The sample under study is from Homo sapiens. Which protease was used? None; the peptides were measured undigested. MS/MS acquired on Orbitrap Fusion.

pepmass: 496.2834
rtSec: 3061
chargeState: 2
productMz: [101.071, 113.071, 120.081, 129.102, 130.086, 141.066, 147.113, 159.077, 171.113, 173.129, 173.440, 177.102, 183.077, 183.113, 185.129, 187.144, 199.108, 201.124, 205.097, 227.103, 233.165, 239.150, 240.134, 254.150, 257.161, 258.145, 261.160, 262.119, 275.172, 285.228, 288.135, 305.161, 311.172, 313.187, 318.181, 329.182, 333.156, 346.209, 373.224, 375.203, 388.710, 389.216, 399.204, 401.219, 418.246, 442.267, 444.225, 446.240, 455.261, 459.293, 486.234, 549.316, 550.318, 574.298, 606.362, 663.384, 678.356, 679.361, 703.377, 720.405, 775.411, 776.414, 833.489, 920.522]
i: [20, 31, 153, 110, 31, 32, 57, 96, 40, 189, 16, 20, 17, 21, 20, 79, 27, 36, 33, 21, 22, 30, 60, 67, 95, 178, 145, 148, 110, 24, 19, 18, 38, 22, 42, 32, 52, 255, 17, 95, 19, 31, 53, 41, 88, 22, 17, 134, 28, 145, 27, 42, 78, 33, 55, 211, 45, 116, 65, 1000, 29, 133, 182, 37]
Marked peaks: y7 at 720.405, y3 at 346.209, y6 at 663.384, int. SL-28 at 173.129, y8 at 833.489, y2-17 at 258.145, immonium F at 120.081, int. GGF at 262.119, int. FL at 261.160, y4 at 459.293, y2 at 275.172, y1-18 at 129.102, b2 at 159.077, int. LGGF at 375.203, y2-18 at 257.161, b3-18 at 254.150, y7-17 at 703.377, y1 at 147.113, y5 at 606.362, int. GFL at 318.181, int. LG at 171.113, b4-18 at 311.172, y9 at 920.522, int. SL at 201.124, int. GF at 205.097, b2-18 at 141.066, b4 at 329.182, int. GFLA at 389.216, y1-17 at 130.086, y4-17 at 442.267, int. FL-28 at 233.165, int. LAQ at 313.187, int. SL-18 at 183.113, int. LA at 185.129, int. GF-28 at 177.102, immonium Q at 101.071
Interpretation: ASLGGFLAQK [near certain]
Calculated monoisotopic mass: 990.5498 Da | Matched intensity: 75% | Bond coverage: 9 of 9 | From protein: Maspardin (SPG21, Q9NZD8) | Stretches of unproven order: none